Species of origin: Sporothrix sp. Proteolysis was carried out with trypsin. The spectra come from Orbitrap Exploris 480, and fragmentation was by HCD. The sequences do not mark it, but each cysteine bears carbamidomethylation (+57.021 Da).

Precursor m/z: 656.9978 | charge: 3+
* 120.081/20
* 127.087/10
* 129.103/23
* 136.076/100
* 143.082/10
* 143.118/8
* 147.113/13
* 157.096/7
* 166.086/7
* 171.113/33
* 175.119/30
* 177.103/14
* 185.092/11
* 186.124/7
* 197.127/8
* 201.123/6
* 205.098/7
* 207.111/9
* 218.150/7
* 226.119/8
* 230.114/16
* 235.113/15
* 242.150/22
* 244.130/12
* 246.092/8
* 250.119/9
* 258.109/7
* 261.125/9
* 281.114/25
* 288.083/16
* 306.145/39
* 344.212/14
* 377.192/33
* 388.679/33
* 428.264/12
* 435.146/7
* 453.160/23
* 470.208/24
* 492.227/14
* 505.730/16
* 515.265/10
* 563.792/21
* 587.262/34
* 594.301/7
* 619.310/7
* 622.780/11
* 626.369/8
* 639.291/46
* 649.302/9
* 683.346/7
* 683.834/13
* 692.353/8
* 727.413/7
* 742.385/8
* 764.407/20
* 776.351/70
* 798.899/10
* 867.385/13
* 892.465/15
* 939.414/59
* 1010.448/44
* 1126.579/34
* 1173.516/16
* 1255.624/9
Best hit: LGAMNVQEPHQGLANAYR
Probability correct: 99%
Could also be: nothing close
Monoisotopic mass: 1967.9636 Da; Matched intensity: 31%; Backbone bonds with an ion: 10 of 17; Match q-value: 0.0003; Protein match: Vacuolar protein sorting-associated protein 17 (VPS17, A0ABP0B1F6); Measured neutral mass: 1967.972 Da; Order not shown by the fragments: L1-G2, N5-Q7, G12-L13, A14-Y17
Identified fragments: 175.119 -> y1 +R, 594.301 -> y5, 764.407 -> y7 +GL, 892.465 -> y8 +Q, 515.265 -> y9^2+ +H, 1126.579 -> y10 +P, 563.792 -> y10^2+, 1255.624 -> y11 +E, 798.899 -> y14^2+ +NVQ, 171.113 -> b2 +LG, 242.150 -> b3 +A, 619.310 -> y11-H2O^2+, 683.834 -> y12-NH3^2+, 470.208 -> b5-NH3, 143.118 -> a2, 136.076 -> Y immonium